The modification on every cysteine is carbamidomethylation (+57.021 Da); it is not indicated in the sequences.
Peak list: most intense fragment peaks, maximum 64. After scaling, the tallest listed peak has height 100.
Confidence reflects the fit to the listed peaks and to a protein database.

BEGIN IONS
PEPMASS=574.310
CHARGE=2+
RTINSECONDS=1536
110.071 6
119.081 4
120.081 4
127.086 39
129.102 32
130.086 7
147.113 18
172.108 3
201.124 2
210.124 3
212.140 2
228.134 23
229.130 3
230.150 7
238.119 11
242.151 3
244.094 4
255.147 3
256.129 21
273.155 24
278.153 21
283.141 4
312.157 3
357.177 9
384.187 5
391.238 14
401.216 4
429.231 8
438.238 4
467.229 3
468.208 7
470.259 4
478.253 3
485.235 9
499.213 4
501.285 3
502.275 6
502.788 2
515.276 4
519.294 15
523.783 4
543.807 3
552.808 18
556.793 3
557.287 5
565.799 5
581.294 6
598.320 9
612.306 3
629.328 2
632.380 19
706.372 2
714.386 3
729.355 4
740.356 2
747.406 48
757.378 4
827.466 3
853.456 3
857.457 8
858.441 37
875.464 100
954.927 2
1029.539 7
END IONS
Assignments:
y1-18 129.102
y1-17 130.086
y1 147.113
int(IQ) 242.151
int(QD) 244.094
b2-18 255.147
b2-17 256.129
b2 273.155
y2 278.153
int(QDI) 357.177
b3-17 384.187
y3 391.238
b3 401.216
y7-18^2 429.231
y7^2 438.238
int(DIQI) 470.259
int(QDIQ) 485.235
b4-17 499.213
y4-18 501.285
y4-17 502.275
y8-17^2 515.276
y4 519.294
y8^2 523.783
precursor-17^2 565.799
b5-17 612.306
b5 629.328
y5 632.380
b6-17 740.356
y6 747.406
b6 757.378
y7-18 857.457
y7-17 858.441
y7 875.464
y8-17 1029.539
First choice: TK(carb)QDIQIMK, 90%
Elemental formula: C48H86N14O16S
Calculated mass: 1146.6067 Da
Share of listed intensity explained: 71%
Bond coverage: 8 of 8
Protein match: Serine protease inhibitor Kazal-type 4 (SPINK4, O60575)
Position in protein: 74-82
Species: Homo sapiens
Order not fixed by the main ion series: none

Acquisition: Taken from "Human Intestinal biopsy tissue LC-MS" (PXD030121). The specimen is from Homo sapiens. Biopsy ground in liquid nitrogen, TCA/acetone precipitation, urea solubilisation, reduction/alkylation, trypsin digestion; EASY-nLC 1200 nanoflow LC, Orbitrap Exploris 480, label-free. For digestion, trypsin was used. Instrument = Orbitrap Exploris 480; fragmentation = HCD.